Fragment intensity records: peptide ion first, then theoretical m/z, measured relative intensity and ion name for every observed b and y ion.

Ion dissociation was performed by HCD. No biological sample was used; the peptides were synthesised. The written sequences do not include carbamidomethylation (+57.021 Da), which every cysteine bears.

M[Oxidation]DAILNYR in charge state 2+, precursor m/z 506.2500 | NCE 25
-----
> 175.119;4 y1
> 263.070;57 b2
> 283.158;1 y4^2
> 334.107;67 b3
> 338.182;10 y2
> 339.700;2 y5^2
> 375.219;1 y6^2
> 447.191;19 b4
> 452.225;38 y3
> 560.275;3 b5
> 565.309;100 y4
> 674.318;1 b6
> 678.393;56 y5
> 749.430;37 y6
> 837.381;1 b7
> 864.457;13 y7
-----

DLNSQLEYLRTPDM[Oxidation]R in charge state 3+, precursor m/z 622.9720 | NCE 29
-----
> 175.119;2 y1
> 229.118;22 b2
> 322.154;31 y2
> 343.161;7 b3
> 396.195;1 y6^2
> 430.193;4 b4
> 452.737;2 y7^2
> 534.269;12 y8^2
> 598.790;19 y9^2
> 655.332;33 y10^2
> 671.336;1 b6
> 719.361;21 y11^2
> 762.877;55 y12^2
> 819.899;100 y13^2
-----

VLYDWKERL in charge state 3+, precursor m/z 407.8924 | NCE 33
-----
> 132.102;7 y1
> 213.160;12 b2
> 273.174;2 y4^2
> 288.203;19 y2
> 366.214;46 y5^2
> 417.246;63 y3
> 423.727;28 y6^2
> 505.259;46 y7^2
> 545.341;97 y4
> 561.801;12 y8^2
> 731.420;97 y5
> 846.447;100 y6
> 1009.510;22 y7
-----

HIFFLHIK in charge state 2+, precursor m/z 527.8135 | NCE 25
-----
> 147.113;30 y1
> 251.150;55 b2
> 260.197;36 y2
> 398.219;68 b3
> 804.477;100 y6
> 917.561;25 y7
-----

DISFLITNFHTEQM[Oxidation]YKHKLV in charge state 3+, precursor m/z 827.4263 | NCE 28
-----
> 118.086;2 y1
> 229.118;63 b2
> 231.170;4 y2
> 316.150;41 b3
> 359.265;14 y3
> 463.219;22 b4
> 496.324;19 y4
> 576.303;22 b5
> 624.419;5 y5
> 646.837;2 y10^2
> 689.387;4 b6
> 715.366;9 y11^2
> 788.901;7 y12^2
> 845.922;18 y13^2
> 896.446;76 y14^2
> 934.518;3 y7
> 952.988;100 y15^2
> 1009.530;72 y16^2
> 1051.546;9 b9
> 1083.064;35 y17^2
> 1126.580;74 y18^2
> 1191.619;4 y9
> 1292.667;5 y10
> 1429.726;3 y11
-----

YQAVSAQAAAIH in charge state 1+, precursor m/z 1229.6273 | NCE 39
-----
> 156.077;83 y1
> 269.161;23 y2
> 292.129;100 b2
> 340.198;7 y3
> 363.166;91 b3
> 462.235;9 b4
> 482.272;3 y5
> 620.304;4 b6
-----

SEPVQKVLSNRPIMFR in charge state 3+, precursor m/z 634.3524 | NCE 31
-----
> 175.119;12 y1
> 217.082;32 b2
> 314.135;8 b3
> 322.187;5 y2
> 413.203;2 b4
> 453.228;1 y3
> 467.258;3 y7^2
> 510.774;8 y8^2
> 541.262;1 b5
> 567.316;22 y9^2
> 616.850;40 y10^2
> 619.846;2 b11^2
> 680.898;49 y11^2
> 744.927;81 y12^2
> 768.425;2 b7
> 794.461;25 y13^2
> 842.988;100 y14^2
-----

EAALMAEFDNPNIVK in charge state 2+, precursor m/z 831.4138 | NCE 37
-----
> 147.113;15 y1
> 201.087;71 b2
> 246.181;16 y2
> 272.124;100 b3
> 359.265;9 y3
> 385.208;15 b4
> 473.308;4 y4
> 516.249;4 b5
> 570.361;67 y5
> 587.286;3 b6
> 684.404;22 y6
> 716.328;1 b7
> 799.431;16 y7
> 946.499;19 y8
> 1075.542;17 y9
> 1146.579;28 y10
> 1277.620;15 y11
> 1390.703;3 y12
-----